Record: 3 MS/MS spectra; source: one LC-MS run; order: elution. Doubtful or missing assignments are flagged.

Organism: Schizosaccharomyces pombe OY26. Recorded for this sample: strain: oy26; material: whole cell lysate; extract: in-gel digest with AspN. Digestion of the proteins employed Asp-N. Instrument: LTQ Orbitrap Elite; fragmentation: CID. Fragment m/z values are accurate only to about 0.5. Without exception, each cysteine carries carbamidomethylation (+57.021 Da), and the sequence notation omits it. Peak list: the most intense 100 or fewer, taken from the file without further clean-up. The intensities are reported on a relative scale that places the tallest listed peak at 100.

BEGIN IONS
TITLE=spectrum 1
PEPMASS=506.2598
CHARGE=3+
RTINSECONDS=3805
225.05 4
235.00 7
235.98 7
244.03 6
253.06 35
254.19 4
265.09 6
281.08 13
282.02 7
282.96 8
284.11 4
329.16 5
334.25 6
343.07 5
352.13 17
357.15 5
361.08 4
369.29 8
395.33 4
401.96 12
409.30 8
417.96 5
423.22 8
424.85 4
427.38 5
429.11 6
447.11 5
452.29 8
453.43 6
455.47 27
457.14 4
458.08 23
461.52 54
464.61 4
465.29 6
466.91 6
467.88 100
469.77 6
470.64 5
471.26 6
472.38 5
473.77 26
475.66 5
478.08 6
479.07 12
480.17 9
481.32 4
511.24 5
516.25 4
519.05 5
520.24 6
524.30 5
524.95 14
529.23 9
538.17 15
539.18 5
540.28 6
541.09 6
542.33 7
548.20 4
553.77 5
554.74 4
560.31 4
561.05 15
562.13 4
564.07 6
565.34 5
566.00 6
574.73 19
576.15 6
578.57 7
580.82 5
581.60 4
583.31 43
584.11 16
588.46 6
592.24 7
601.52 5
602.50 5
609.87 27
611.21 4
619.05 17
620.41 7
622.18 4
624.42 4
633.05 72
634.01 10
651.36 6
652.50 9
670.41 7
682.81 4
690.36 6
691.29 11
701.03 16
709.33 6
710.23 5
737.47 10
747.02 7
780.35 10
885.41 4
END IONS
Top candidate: DHVGELEKAEKYV (prob. 0.98)
Assignments:
- 281.08: y_2 +YV
- 737.47: y_6
- 583.31: y_10(2+)
- 633.05: y_11(2+) +V
- 253.06: b_2 +DH
- 352.13: b_3 +V
- 651.36: b_6 +GEL
- 780.35: b_7 +E
- 619.05: b_11(2+)
- 609.87: b_11-H2O(2+)
- 691.29: b_12-H2O(2+)
- 225.05: a_2
- 538.17: b_5 or y_4

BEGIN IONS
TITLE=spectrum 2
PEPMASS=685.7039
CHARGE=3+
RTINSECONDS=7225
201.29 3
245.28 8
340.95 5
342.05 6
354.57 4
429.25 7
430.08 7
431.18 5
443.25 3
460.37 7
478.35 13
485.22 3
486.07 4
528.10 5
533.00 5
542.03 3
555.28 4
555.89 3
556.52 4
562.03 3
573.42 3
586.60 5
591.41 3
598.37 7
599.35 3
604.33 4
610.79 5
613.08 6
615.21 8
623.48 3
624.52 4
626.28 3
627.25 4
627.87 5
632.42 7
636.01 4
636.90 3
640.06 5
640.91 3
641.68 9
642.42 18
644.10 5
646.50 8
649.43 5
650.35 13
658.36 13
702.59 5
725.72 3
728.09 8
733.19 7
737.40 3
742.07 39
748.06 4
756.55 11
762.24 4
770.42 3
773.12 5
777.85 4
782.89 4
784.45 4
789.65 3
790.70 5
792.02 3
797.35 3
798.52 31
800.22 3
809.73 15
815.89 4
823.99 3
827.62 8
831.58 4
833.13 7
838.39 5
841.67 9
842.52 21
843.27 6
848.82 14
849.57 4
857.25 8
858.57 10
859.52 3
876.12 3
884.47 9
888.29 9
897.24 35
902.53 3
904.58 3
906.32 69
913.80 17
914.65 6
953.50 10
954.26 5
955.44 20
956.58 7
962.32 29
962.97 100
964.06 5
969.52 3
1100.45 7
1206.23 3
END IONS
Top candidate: DILSERIGAPTAEEISQLL (prob. 0.99)
Assignments:
- 245.28: y_2 +LL
- 460.37: y_4 +SQ
- 573.42: y_5 +I
- 831.58: y_7 +EE
- 902.53: y_8 +A
- 1100.45: y_10 +PT
- 857.25: y_16(2+)
- 913.80: y_17(2+) +L
- 342.05: b_3 +DIL
- 429.25: b_4 +S
- 827.62: b_7 +ERI
- 884.47: b_8 +G
- 955.44: b_9 +A
- 478.35: b_9(2+)
- 742.07: b_14(2+)
- 798.52: b_15(2+) +I
- 906.32: b_17(2+) +SQ
- 962.97: b_18(2+) +L
- 897.24: b_17-H2O(2+)
- 953.50: b_18-H2O(2+)
- 956.58: b_9 iso1

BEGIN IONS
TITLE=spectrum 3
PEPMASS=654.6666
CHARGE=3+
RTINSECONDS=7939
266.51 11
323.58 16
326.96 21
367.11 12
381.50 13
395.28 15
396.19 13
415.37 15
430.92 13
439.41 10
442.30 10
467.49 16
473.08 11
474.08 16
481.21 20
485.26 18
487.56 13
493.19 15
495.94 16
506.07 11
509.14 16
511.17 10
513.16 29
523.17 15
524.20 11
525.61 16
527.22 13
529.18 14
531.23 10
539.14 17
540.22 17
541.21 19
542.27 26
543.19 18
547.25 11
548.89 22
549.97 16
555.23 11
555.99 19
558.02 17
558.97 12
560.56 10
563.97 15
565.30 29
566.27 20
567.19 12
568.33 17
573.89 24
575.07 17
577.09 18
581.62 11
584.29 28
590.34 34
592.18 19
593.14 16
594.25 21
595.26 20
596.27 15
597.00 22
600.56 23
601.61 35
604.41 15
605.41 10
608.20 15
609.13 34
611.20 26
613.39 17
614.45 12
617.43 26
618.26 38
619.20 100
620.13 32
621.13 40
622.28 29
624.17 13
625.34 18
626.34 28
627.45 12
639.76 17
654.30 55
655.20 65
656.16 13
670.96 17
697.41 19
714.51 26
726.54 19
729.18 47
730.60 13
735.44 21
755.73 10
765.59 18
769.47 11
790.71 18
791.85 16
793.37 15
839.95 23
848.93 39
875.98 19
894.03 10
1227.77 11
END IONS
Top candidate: DMIQQLLTNGLISSTVDN (prob. 0.60) / VEVDVLGKDGTNIYPTQN (prob. 0.05)
Assignments (top candidate):
- 735.44: y_7
- 729.18: b_6
- 558.02: b_10(2+)
- 1227.77: b_11 +L
- 670.96: b_12(2+) +I
- 714.51: b_13(2+) +S
- 848.93: b_16-H2O(2+)